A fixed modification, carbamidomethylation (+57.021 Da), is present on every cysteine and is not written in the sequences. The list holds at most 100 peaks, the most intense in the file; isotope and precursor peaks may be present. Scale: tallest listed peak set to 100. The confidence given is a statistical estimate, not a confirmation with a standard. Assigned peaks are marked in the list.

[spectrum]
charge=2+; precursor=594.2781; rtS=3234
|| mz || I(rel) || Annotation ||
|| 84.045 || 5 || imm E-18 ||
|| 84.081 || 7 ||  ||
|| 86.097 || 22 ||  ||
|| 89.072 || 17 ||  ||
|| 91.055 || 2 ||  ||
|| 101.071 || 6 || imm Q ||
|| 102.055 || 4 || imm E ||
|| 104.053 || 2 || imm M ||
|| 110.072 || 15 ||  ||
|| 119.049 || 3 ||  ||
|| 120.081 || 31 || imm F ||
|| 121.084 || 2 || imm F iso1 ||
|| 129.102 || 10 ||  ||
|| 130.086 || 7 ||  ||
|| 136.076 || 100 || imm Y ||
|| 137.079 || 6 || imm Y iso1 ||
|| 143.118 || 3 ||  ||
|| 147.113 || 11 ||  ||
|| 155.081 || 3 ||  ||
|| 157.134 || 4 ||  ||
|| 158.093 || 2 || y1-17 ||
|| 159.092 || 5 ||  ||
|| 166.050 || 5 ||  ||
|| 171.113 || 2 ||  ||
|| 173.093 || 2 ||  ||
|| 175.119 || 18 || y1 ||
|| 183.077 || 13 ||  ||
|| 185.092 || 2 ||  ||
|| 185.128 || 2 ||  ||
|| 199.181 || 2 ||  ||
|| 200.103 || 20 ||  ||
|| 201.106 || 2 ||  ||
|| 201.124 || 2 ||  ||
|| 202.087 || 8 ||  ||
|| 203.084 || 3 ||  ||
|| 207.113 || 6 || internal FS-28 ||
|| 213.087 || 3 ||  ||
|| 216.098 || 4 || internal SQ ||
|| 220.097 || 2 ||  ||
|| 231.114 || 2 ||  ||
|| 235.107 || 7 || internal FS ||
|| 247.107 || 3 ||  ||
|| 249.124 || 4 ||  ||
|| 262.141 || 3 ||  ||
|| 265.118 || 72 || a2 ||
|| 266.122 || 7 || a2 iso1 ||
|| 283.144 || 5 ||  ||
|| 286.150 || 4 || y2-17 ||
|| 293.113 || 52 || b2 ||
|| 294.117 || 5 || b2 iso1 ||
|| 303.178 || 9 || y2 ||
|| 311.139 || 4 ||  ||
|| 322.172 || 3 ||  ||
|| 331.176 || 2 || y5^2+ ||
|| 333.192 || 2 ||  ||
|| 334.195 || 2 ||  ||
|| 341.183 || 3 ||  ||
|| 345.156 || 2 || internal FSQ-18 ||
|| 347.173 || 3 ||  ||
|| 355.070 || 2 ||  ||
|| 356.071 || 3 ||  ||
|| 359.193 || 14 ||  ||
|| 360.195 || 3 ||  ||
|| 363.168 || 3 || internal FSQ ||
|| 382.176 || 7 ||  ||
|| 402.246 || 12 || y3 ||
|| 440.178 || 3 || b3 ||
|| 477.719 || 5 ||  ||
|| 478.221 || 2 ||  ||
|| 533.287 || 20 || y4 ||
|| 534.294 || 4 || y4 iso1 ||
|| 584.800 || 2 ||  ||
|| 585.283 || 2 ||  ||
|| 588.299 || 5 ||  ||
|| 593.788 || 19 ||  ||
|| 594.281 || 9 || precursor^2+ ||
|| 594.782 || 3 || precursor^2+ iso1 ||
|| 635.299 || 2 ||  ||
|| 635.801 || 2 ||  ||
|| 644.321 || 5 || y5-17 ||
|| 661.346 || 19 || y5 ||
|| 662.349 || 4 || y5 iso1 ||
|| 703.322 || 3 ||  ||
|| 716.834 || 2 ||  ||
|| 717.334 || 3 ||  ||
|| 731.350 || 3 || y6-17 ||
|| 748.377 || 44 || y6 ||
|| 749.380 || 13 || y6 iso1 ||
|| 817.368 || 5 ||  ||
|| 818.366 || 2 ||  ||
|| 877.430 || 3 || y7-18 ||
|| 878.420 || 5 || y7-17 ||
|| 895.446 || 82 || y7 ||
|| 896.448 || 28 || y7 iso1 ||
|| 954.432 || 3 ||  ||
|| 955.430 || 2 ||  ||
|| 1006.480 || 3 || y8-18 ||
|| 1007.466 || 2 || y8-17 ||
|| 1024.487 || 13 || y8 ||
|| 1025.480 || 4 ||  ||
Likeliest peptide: YEFSQMVQR
Estimated confidence: confident
Modified residues: none | Elemental formula: C52H78N14O16S | Calculated monoisotopic mass: 1186.5441 Da | Precursor mass error: -2.1 ppm | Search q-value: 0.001 | From protein: Protein translocase subunit SecA (secA, A0A3G8M881) | Position in protein: 193-201 | Observed mass: 1186.542 Da | Residues the ladder does not order: none

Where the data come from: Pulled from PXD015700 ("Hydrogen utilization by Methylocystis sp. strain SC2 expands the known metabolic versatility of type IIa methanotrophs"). The biological material was derived from Methylocystis hydrogenophila. The study tests whether the type IIa methanotroph Methylocystis sp. strain SC2 can use hydrogen together with methane to raise biomass and protein yield. Cultures were grown at different CH4/O2 ratios with or without added H2, and their proteomes were compared by label-free proteomics. Recorded for this sample: strain: SC2; material: cells. The protease used was trypsin. Mass spectrometer used: Q Exactive.